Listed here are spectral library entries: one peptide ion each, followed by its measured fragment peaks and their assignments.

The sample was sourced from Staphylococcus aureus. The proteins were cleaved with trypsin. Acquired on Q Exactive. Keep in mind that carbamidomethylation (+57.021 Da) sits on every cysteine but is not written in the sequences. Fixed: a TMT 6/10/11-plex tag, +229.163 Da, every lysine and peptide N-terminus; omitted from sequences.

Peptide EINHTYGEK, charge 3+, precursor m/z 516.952
586.3395|999 "b3"
110.0715|961 "immonium H"
562.3395|637 "y3"
725.4023|535 "y4"
723.3979|287 "b4"
230.1701|272 "intact tag"
376.2756|222 "y1"
806.4355|186 "b5-18"
472.2967|181 "b2"
826.4501|164 "y5"
359.2126|158 "b1"
706.3713|157 "b4-17"
695.4035|148 "a4"
761.4138|128
778.4407|121
678.3767|118
1513.8057|115
237.1232|112
1530.8311|112
558.3450|107 "a3"
924.4772|101
505.3182|100 "y2"
824.4461|92 "b5"
941.5045|85
136.0757|77 "immonium Y"
789.4095|69
796.4510|68 "a5"
1389.7991|65
489.3237|54
945.4990|52 "y6-18"
331.2178|41 "a1"
444.3017|39 "a2"
585.3351|34
952.4937|30
808.4399|28 "y5-18"
193.1084|24
561.3370|23
239.1138|22 "int(HT)"
247.1966|21
1025.4891|21
Probability correct: 0.99

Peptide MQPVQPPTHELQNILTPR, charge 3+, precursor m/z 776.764
489.2692|999 "b2"
1625.8893|771 "y14-18"
685.3901|559 "b4"
1515.8275|506 "y13"
110.0716|477 "immonium H"
954.5726|333 "y8"
657.3959|308 "a4"
1083.6158|272 "y9"
1418.7753|236 "y12"
361.2109|215 "b1"
1220.6748|213 "y10"
230.1702|201 "intact tag"
841.4883|190 "y7"
785.4537|189
101.0713|189 "immonium Q"
586.3220|161 "b3"
272.1716|151 "y2"
713.4304|126 "y6"
1321.7228|123 "y11"
702.4172|111
255.1450|110 "y2-17"
169.1335|104
461.2743|101 "a2"
1374.7018|95 "b10"
175.1189|95 "y1"
296.1603|93 "int(PPT)"
373.2193|83 "y3"
486.3034|79 "y4"
325.1870|79 "int(QPV)"
809.4417|78
267.1086|72 "int(HE)"
562.2620|72 "int(PPTHE)"
1108.6038|62 "b8"
433.2191|59 "int(PPTH)"
586.3685|57
333.2155|56 "a1"
599.3871|56 "y5"
917.4473|54
1729.8899|53 "b13"
1497.8180|52 "y13-18"
Probability correct: 0.99

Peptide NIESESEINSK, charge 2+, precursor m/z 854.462
230.1699|999 "intact tag"
344.2127|730 "b1"
586.3394|511 "b3"
577.3499|437 "y3"
1018.4878|435 "b7"
457.2967|364 "b2"
1122.5833|355 "y8"
463.3072|343 "y2"
690.4342|320 "y4"
802.4125|315 "b5"
906.5086|310 "y6"
1251.6249|307 "y9"
376.2753|296 "y1"
429.3019|282 "a2"
1689.9036|271
1549.7888|263
1131.5729|260 "b8"
1643.8367|247
673.3697|178 "b4"
1245.6143|166 "b9"
889.4438|154 "b6"
1364.7091|152 "y10"
1035.5480|151 "y7"
1478.7509|137
316.2180|122 "a1"
819.4774|111 "y5"
990.4928|111 "a7"
774.4185|108 "a5"
558.3445|90 "a3"
1000.4775|87 "b7-18"
1532.7690|87
1332.6479|83 "b10"
1350.6592|77
1233.6151|74 "y9-18"
176.1595|72
173.1495|67
188.1594|63
560.3234|54 "y3-17"
247.1967|54
1677.9036|50
Probability correct: 0.99

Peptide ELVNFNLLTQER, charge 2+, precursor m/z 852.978
359.2126|999 "b1"
472.2968|759 "b2"
946.5192|680 "b6"
230.1701|594 "intact tag"
1134.5903|587 "y9"
175.1189|553 "y1"
1346.7435|553 "y11"
571.3649|529 "b3"
685.4077|515 "b4"
1233.6578|448 "y10"
1546.8234|435
1059.6038|390 "b7"
331.2177|368 "a1"
832.4763|362 "b5"
1020.5470|235 "y8"
444.3017|215 "a2"
1475.7850|208
873.4777|196 "y7"
1172.6881|183 "b8"
1686.9370|168
120.0810|162 "immonium F"
533.2679|150 "y4"
543.3701|136 "a3"
646.3519|130 "y5"
759.4352|123 "y6"
262.1185|113 "int(NF)"
1660.9224|110
653.3817|102
1117.5624|96 "y9-17"
877.4609|96
816.4452|96
635.3597|95
158.0923|94 "y1-17"
1529.8014|91
516.2413|89 "y4-17"
530.3049|89
804.4814|85 "a5"
432.2199|85 "y3"
397.1830|80
230.1135|80 "int(TQ)"
Probability correct: 0.99

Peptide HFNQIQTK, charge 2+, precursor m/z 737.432
230.1703|999 "intact tag"
367.2294|484 "b1"
1107.6362|345 "y7"
605.3820|304 "y3"
756.3997|266 "b4"
477.3236|224 "y2"
376.2760|215 "y1"
960.5671|202 "y6"
1315.7339|193
718.4661|188 "y4"
339.2346|180 "a1"
514.2980|161 "b2"
1244.6971|156
869.4841|152 "b5"
719.3803|150
628.3406|148 "b3"
997.5413|131 "b6"
248.1808|122
887.5505|115
1049.6163|113
1455.7887|112
846.5251|107 "y5"
1089.6375|98
188.1599|86
173.1499|84
841.4893|68 "a5"
645.3666|63
110.0716|61 "immonium H"
1298.7169|59
175.1566|58
486.3030|58 "a2"
132.1417|56
588.3553|55 "y3-17"
715.4185|53
587.3723|43 "y3-18"
600.3483|42 "a3"
1116.6021|41
943.5445|38 "y6-17"
473.2934|36
390.1775|35 "int(FNQ)"
Probability correct: 0.99